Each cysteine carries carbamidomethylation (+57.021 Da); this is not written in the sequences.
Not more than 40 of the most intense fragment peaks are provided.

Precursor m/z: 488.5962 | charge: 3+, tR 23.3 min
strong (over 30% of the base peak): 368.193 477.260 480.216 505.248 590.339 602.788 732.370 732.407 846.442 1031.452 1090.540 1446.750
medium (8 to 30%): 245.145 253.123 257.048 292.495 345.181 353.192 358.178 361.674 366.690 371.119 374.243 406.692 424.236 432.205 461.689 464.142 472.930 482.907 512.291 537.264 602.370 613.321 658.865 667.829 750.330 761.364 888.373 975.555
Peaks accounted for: 374.243 is y(3), 732.407 is y(6), 846.442 is y(7), 368.193 is b(3), 505.248 is b(4), 253.123 is b(4)++, 732.370 is b(6), 366.690 is b(6)++, 432.205 is b(7)++, 1090.540 is b(9), 602.788 is b(10)++, 358.178 is b(6)-NH3++, 537.264 is b(9)-NH3++
Best match: QKE[Dehydrated]HLNMLNNLK
Est. probability: 0.80
Neutral mass: 1462.767 Da

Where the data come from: Sample from Caulobacter vibrioides NA1000. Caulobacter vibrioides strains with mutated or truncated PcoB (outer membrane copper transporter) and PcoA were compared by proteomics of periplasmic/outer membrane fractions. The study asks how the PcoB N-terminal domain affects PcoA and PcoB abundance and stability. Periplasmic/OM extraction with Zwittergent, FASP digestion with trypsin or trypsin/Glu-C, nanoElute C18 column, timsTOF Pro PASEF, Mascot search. Conditions of this sample: strain: NA1000; medium: PYE. Cleavage enzyme: trypsin. Which instrument? timsTOF Pro.